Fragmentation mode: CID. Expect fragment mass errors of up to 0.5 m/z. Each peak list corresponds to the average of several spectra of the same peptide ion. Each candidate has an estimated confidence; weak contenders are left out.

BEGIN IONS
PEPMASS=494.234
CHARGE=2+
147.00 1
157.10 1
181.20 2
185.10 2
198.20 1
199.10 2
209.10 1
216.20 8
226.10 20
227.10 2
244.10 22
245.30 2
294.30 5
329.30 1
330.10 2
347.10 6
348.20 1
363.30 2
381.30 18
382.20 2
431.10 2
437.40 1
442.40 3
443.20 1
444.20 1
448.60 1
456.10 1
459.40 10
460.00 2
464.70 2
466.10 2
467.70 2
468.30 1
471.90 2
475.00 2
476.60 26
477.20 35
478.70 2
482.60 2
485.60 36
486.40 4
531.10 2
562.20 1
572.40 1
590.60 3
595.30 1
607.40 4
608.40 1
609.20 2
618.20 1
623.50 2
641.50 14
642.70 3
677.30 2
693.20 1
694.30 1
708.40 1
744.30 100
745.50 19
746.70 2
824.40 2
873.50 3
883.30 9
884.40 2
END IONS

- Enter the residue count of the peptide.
  8 residues.

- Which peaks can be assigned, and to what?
  294.30: y2 +FK | 381.30: y3 +S | 641.50: y5 +FL | 744.30: y6 +C | 873.50: y7 +E | 244.10: b2 +NE | 347.10: b3 +C | 607.40: b5 +FL | 226.10: b2-H2O | 330.10: b3-NH3 | 677.30: b6-NH3 | 824.40: b7-NH3 | 216.20: a2 | 477.20: b4-NH3 or y4-NH3 | 485.60: prec-H2O++ | 382.20: y3 iso1 | 608.40: b5 iso1

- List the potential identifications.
  NECFLSFK (confident, 98%)

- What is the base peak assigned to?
  The annotation at m/z 744.30 is y6, which stands for the last 6 residues (CFLSFK), charge 1+.

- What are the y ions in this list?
  y2, y3, y5, y6 and y7.